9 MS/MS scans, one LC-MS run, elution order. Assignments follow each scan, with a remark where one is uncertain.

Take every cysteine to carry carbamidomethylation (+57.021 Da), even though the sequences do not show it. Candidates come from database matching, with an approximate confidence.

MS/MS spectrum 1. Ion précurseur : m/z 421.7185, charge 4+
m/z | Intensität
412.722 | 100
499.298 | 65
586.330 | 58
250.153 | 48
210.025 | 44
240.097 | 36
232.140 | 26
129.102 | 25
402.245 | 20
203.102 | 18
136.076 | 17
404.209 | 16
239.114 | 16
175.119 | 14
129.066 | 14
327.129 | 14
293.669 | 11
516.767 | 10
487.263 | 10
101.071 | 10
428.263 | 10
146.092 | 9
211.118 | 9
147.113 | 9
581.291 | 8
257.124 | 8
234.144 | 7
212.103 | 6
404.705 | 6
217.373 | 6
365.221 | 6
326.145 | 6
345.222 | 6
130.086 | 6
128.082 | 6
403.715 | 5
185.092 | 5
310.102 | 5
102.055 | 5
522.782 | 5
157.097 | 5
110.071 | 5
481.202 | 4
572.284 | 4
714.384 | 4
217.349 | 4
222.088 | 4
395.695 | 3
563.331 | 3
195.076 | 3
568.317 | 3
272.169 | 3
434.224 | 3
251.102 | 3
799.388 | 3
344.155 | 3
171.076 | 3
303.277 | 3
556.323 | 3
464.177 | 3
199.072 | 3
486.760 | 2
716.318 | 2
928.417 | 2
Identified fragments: 101.071 (a2), 129.066 (b2), 175.119 (y1), 250.153 (y5 2+), 402.245 (y4), 499.298 (y5), 556.323 (y6), 714.384 (y8)
Putative peptide: AGVMGPPGSRGASGPAGVR isolated at M+3, probability 65%

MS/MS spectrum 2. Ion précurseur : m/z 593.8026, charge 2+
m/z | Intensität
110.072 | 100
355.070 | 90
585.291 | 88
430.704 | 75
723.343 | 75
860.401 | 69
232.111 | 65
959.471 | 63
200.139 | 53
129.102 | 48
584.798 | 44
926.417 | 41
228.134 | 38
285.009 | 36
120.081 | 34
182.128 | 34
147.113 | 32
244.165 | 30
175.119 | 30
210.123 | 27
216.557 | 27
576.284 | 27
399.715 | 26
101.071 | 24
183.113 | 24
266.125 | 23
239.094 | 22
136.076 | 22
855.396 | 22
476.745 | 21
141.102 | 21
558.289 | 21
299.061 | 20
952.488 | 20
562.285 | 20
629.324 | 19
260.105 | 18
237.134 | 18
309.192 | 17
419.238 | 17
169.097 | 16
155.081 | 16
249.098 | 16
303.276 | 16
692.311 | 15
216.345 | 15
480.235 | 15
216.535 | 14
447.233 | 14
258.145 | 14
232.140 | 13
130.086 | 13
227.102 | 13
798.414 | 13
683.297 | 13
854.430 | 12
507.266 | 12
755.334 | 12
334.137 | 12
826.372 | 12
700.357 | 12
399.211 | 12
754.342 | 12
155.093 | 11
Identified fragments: 101.071 (a1), 110.072 (immonium H), 120.081 (immonium F), 175.119 (y1), 200.139 (a2), 210.123 (b2-H2O), 228.134 (b2), 232.140 (y2), 237.134 (internal-VH), 309.192 (b3-H2O), 430.704 (y7 2+), 447.233 (b4-NH3), 480.235 (y8 2+), 507.266 (y4), 576.284 (b5-NH3), 584.798 (parent-H2O 2+), 585.291 (parent-NH3 2+), 723.343 (y6), 860.401 (y7), 959.471 (y8)
Putative peptide: QVVHESFQGR, probability 99%
Monoisotopic mass: 1185.5891 Da

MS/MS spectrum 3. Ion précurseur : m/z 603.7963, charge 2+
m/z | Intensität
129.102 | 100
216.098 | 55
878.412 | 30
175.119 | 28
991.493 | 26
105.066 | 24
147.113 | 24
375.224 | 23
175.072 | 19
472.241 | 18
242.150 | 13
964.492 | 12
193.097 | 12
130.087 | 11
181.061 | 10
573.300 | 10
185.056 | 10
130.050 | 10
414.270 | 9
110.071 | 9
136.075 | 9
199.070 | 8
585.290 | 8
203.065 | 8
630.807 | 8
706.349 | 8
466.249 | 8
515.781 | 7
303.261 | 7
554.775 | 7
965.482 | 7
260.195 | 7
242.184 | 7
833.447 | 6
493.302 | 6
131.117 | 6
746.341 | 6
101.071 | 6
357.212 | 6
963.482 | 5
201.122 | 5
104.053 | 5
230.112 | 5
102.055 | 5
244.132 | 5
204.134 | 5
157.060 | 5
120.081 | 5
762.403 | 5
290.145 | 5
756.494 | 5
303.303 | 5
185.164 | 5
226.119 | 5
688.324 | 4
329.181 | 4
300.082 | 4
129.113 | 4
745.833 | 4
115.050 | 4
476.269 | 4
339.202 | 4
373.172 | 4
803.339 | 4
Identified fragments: 101.071 (immonium Q), 102.055 (immonium E), 129.102 (y1-H2O), 130.087 (y1-NH3), 147.113 (y1), 199.070 (b2-NH3), 216.098 (b2), 242.184 (y2-H2O), 260.195 (y2), 329.181 (b3), 476.269 (y4), 706.349 (y6), 878.412 (y8), 991.493 (y9)
Putative peptide: SQIGN(deam)TESELK, probability 95%
Monoisotopic mass: 1205.5776 Da

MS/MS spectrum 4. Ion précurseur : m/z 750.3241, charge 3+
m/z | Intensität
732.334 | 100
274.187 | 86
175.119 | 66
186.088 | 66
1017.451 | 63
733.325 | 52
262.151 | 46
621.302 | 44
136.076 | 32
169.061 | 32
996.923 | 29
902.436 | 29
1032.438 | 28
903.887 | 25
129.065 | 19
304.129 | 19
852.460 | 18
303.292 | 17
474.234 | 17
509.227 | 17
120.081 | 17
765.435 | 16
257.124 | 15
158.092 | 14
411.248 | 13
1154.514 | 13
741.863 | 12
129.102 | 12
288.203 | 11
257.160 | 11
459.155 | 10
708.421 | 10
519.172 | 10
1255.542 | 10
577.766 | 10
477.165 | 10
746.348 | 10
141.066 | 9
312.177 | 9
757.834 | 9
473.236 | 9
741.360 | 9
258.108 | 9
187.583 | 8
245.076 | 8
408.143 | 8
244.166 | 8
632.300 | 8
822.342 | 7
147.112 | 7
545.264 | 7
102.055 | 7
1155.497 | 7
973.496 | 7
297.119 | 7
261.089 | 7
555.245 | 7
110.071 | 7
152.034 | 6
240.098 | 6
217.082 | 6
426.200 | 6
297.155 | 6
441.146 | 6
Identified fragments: 102.055 (immonium E), 110.071 (immonium H), 136.076 (immonium Y), 158.092 (a2), 169.061 (b2-NH3), 175.119 (y1), 186.088 (b2), 240.098 (b3-NH3), 257.124 (b3), 258.108 (internal-AGE), 262.151 (y2), 297.119 (b4-NH3), 474.234 (y4), 545.264 (y5), 632.300 (y6), 746.348 (y7), 902.436 (y9)
Putative peptide: GQAGEYECVTHNGVNSAPDSR isolated at M+1, probability 90%
Monoisotopic mass: 2246.9611 Da

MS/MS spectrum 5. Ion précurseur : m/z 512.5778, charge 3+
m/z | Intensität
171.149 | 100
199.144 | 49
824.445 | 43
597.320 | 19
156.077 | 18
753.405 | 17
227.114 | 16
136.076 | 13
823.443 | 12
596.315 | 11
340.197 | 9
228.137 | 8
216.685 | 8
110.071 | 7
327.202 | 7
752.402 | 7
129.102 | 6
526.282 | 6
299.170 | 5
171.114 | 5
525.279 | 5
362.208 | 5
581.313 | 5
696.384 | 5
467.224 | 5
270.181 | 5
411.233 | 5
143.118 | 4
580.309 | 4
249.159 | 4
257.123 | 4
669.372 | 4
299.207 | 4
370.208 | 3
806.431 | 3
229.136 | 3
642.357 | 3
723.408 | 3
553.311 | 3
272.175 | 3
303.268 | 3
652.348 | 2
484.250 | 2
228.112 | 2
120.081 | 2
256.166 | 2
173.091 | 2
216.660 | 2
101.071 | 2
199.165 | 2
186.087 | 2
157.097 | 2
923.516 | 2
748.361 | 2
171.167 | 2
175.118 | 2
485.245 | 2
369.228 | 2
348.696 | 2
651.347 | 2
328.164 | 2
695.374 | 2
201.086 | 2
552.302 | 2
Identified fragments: -
Putative peptide: no reliable match

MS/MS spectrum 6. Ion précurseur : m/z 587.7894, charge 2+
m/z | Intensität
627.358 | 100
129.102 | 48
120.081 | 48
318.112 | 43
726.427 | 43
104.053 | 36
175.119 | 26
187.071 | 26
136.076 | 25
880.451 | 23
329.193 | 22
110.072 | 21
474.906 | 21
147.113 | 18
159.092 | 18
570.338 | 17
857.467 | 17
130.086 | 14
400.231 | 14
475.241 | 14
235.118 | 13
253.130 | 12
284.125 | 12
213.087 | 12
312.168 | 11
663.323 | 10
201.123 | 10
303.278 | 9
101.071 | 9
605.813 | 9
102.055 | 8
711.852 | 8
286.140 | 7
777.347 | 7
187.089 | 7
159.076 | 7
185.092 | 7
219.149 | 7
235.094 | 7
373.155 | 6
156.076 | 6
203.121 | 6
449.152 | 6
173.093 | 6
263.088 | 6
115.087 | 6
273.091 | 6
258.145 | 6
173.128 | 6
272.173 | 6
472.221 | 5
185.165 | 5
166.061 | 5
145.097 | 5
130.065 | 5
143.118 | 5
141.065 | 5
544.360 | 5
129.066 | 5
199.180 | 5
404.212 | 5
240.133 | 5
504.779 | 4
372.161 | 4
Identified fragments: 102.055 (immonium E), 104.053 (immonium M), 159.076 (a2), 175.119 (y1), 187.071 (b2), 235.094 (internal-MM-CO), 263.088 (internal-MM), 312.168 (y3-NH3), 318.112 (b3), 329.193 (y3), 400.231 (y4), 449.152 (b4), 570.338 (y6), 627.358 (y7), 726.427 (y8), 857.467 (y9)
Putative peptide: GEMMVGGLAPGR, probability 99%
Monoisotopic mass: 1173.5634 Da

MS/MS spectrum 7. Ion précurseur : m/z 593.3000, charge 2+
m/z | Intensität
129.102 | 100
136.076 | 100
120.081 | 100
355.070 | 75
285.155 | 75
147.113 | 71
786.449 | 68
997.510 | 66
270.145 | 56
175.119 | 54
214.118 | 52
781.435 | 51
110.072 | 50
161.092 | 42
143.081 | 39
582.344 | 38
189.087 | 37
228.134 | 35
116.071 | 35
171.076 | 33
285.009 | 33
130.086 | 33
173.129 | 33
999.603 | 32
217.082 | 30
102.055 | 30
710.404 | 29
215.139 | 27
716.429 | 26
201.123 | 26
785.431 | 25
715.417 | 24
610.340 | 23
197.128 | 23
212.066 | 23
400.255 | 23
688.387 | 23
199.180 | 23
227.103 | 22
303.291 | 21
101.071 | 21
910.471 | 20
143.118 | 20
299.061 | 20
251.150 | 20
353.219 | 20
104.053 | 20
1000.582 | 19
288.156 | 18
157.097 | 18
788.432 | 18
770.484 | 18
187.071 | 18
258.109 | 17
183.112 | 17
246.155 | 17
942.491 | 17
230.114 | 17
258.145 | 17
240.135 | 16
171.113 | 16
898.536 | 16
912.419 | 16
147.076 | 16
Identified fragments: 101.071 (immonium Q), 102.055 (immonium E), 120.081 (immonium F), 161.092 (a2), 171.076 (b2-H2O), 175.119 (y1), 189.087 (b2), 258.109 (b3-H2O), 582.344 (y4), 710.404 (y5), 781.435 (y6), 910.471 (y7), 997.510 (y8)
Putative peptide: STSEAQFFLR, probability 99%
Monoisotopic mass: 1184.5826 Da

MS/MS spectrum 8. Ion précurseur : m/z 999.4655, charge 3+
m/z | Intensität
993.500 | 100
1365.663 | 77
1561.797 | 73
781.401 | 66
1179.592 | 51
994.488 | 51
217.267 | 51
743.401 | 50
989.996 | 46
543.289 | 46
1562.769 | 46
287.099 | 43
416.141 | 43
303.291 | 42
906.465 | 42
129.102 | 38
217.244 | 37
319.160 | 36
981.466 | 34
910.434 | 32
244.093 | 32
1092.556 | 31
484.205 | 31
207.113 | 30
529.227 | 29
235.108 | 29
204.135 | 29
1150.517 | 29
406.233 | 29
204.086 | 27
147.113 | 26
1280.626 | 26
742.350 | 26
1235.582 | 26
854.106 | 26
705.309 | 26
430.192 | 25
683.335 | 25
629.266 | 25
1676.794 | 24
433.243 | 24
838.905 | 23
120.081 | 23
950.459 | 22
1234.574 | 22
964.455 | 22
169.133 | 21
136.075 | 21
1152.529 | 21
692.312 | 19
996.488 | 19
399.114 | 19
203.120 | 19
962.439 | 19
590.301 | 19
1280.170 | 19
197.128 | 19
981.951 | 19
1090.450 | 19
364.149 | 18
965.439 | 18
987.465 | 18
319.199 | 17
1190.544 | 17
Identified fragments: 120.081 (immonium F), 129.102 (y1-H2O), 136.075 (immonium Y), 147.113 (y1), 169.133 (internal-PV-CO), 197.128 (internal-PV), 244.093 (internal-NE), 287.099 (b3), 319.199 (y3), 399.114 (b4-NH3), 406.233 (y4), 416.141 (b4), 430.192 (internal-TNVD), 529.227 (b5), 543.289 (y5), 590.301 (y11 2+), 683.335 (y13 2+), 743.401 (y7), 781.401 (y15 2+), 838.905 (y16 2+), 906.465 (y8), 987.465 (y19-NH3 2+), 993.500 (y9), 1090.450 (b10-NH3), 1092.556 (y10), 1179.592 (y11), 1234.574 (y23 2+), 1365.663 (y13), 1561.797 (y15), 1676.794 (y16)
Putative peptide: N(deam)GNELSDFQTNVDPVGESVSYSIHSTAK, probability 80% or NGN(deam)ELSDFQTNVDPVGESVSYSIHSTAK, probability 15%
The site of the modification is ambiguous.

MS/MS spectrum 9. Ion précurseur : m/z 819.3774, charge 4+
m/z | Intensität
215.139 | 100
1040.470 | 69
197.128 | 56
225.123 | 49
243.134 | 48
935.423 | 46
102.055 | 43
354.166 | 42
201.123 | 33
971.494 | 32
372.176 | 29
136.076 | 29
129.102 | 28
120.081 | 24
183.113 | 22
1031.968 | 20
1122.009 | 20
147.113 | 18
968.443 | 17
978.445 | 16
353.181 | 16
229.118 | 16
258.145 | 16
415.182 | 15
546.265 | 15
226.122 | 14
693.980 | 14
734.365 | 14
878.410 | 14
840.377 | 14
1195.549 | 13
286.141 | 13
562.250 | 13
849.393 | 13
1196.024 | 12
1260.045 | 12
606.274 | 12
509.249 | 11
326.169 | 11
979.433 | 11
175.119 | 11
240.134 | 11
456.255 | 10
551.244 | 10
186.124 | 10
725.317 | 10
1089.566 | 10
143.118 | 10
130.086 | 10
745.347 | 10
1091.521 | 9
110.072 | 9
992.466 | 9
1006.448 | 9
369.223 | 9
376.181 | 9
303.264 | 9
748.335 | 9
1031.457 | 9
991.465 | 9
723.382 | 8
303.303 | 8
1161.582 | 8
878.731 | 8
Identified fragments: 102.055 (a1), 120.081 (immonium F), 129.102 (y1-H2O), 130.086 (y1-NH3), 136.076 (immonium Y), 147.113 (y1), 201.123 (internal-EV-CO), 215.139 (a2), 225.123 (b2-H2O), 229.118 (internal-EV), 240.134 (internal-KE-H2O), 243.134 (b2), 258.145 (internal-KE), 286.141 (internal-N(deam)GI), 354.166 (b3-H2O), 372.176 (b3), 376.181 (y3), 415.182 (internal-N(deam)GIE), 546.265 (y9 2+), 606.274 (y5), 693.980 (y17 3+), 734.365 (y6), 745.347 (internal-PQKEFD), 748.335 (y18 3+), 840.377 (y20 3+), 849.393 (y7), 935.423 (y23 3+), 968.443 (y24 3+), 978.445 (y8), 1031.457 (y17-H2O 2+), 1031.968 (y17-H2O 2+ iso1), 1040.470 (y17 2+), 1091.521 (y9), 1122.009 (y18 2+), 1195.549 (b10), 1260.045 (y20 2+)
Putative peptide: ELEVN(deam)GIEFYPQKEFDEDLEDKTENDK, probability 90%
Monoisotopic mass: 3273.4725 Da

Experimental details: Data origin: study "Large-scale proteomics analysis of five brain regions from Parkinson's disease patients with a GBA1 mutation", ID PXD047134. Origin (species): Homo sapiens. Non-targeted proteomics of post-mortem brain tissue from Parkinson's disease patients with a GBA1 mutation, idiopathic Parkinson's disease patients and matched controls. The study asks how protein levels and pathways differ between these groups across five brain regions. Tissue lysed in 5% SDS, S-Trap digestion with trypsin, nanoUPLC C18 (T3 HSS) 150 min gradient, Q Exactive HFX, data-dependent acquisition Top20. Conditions of this sample: material: brain tissue; clinical group: control. Enzyme: trypsin. Fragmentation used: HCD.